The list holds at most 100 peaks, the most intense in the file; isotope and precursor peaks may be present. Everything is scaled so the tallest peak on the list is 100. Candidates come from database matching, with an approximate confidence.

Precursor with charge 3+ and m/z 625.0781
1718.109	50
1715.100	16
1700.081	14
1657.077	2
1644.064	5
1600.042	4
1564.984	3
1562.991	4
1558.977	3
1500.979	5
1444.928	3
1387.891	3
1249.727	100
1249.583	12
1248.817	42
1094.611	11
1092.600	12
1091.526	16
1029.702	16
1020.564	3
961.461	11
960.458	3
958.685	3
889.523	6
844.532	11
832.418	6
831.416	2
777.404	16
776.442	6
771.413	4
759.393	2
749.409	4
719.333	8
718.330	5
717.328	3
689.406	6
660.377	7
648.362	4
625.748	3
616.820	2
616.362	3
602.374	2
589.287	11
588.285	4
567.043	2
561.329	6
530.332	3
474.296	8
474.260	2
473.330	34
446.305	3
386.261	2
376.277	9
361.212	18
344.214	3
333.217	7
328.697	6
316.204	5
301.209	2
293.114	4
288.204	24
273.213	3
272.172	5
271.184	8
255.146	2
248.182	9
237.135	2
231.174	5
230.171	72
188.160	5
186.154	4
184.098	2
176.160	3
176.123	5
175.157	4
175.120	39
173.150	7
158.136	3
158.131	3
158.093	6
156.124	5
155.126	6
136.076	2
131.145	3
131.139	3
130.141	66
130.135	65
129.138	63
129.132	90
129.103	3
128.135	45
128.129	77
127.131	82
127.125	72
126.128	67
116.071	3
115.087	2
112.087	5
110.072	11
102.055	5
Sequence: [TMT6plex]-AAK[TMT6plex]DSVK[TMT6plex]LVVR, fairly confident
Elemental formula: C76[13C]12H156N19[15N]3O21 | Theoretical neutral mass: 1872.2129 Da | Intensity explained: 56% | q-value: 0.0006 | Taxon: Homo sapiens
Assigned peaks: reporter = 129.132, reporter = 127.131, reporter = 128.129, reporter = 127.125, intact tag = 230.171, reporter = 126.128, reporter = 130.141, reporter = 130.135, reporter = 129.138, reporter = 128.135, y1 = 175.120, y7 = 1029.702, b4 = 844.532, y1-NH3 = 158.093, imm(R-NH3) = 112.087, intact tag 13C = 231.174, y1 13C = 176.123, b8 = 1500.979, b9 = 1600.042, reporter = 131.139, reporter = 131.145, a1 = 273.213, b7 = 1387.891, b1 = 301.209

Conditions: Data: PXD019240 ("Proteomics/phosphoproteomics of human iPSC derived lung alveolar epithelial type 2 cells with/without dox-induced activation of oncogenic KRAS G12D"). Taxonomy: Homo sapiens. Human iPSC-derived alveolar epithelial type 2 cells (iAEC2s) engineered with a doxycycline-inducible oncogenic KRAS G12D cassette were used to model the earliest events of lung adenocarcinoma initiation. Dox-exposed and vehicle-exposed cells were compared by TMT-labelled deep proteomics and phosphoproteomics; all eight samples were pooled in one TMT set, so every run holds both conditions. Experimental condition: strain: iPSC line with NKX2-1 GFP and SFTPC tdTomato reporters; material: iPSC-derived alveolar epithelial type 2 cells; genotype: doxycycline-inducible KRAS G12D in AAVS1; extract: whole proteome; tmt mix: doxycycline vs vehicle. Digested with trypsin. The instrument in this experiment was Q Exactive HF-X. Multiply charged fragments may be listed at their singly charged m/z, since the data were charge-deconvoluted.